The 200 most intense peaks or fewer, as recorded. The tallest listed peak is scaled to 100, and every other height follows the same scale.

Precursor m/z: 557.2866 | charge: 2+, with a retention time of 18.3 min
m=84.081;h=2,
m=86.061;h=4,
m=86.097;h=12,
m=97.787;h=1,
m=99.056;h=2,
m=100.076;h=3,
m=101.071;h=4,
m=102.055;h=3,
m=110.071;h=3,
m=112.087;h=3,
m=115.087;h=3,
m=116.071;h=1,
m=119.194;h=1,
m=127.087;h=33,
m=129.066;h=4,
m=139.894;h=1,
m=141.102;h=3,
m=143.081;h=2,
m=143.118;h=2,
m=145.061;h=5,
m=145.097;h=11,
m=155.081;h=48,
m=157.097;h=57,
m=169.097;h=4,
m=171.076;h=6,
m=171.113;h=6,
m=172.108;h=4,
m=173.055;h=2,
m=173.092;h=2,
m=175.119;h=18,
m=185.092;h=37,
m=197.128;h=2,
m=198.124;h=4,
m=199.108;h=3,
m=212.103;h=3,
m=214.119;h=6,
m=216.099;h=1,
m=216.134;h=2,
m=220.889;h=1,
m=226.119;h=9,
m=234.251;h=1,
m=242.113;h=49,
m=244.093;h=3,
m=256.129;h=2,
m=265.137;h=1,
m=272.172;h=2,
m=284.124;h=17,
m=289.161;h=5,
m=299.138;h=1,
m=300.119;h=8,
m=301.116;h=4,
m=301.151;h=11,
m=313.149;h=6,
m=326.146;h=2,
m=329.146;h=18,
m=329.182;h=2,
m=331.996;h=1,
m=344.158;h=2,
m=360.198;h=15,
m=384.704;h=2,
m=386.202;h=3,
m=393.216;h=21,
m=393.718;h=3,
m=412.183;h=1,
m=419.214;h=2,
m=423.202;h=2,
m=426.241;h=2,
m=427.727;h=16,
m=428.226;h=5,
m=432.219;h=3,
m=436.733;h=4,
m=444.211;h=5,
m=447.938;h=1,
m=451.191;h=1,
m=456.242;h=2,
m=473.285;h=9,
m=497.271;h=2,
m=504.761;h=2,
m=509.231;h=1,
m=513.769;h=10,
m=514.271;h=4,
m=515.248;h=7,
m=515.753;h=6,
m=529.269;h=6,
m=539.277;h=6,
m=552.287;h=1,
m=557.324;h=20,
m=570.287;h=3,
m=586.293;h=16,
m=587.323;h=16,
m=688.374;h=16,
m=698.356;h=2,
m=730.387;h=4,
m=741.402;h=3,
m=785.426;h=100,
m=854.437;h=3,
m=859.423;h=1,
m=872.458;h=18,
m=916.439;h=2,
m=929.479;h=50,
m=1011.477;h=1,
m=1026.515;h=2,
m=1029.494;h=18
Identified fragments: 175.119 is y1+ | 289.161 is y2+ | 360.198 is y3+ | 473.285 is y4+ | 587.323 is y5+ | 688.374 is y6+ | 785.426 is y7+ | 393.216 is y7++ | 872.458 is y8+ | 436.733 is y8++ | 929.479 is y9+ | 513.769 is y10++ | 185.092 is b2+ | 242.113 is b3+ | 329.146 is b4+ | 384.704 is y7-NH3++ | 427.727 is y8-H2O++ | 456.242 is y9-H2O++ | 504.761 is y10-H2O++ | 509.231 is b6-H2O+ | 157.097 is a2+ | 214.119 is a3+ | 301.151 is a4+ | 127.087 is internal PG-CO | 145.061 is internal GS | 155.081 is internal PG | 171.113 is internal PT-CO | 199.108 is internal PT | 216.099 is internal TN | 313.149 is internal PTN | 329.182 is internal TNL | 497.271 is internal PTNLA | 86.097 is Imm-L/I | 112.087 is Imm-R-NH3 | 393.718 is y7++ iso1 | 428.226 is y8-H2O++ iso1 | 514.271 is y10++ iso1
Best hit: SPGSPTNLANR (confident)
Modified residues: none
Formula: C45H76N16O17
Mass error: +1.1 ppm
Matched intensity: 71%
Residues the ladder does not order: none

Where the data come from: organism=Canis lupus familiaris. Sample details: strain: adipose-derived mesenchymal stem cells; material: secretome (conditioned culture medium); health: healthy donor; medium: serum-free DMEM low glucose, 48 h; extract: TCA/deoxycholate protein precipitation, trypsin digest. Enzymatic digestion was performed using trypsin. Run on Q Exactive Plus.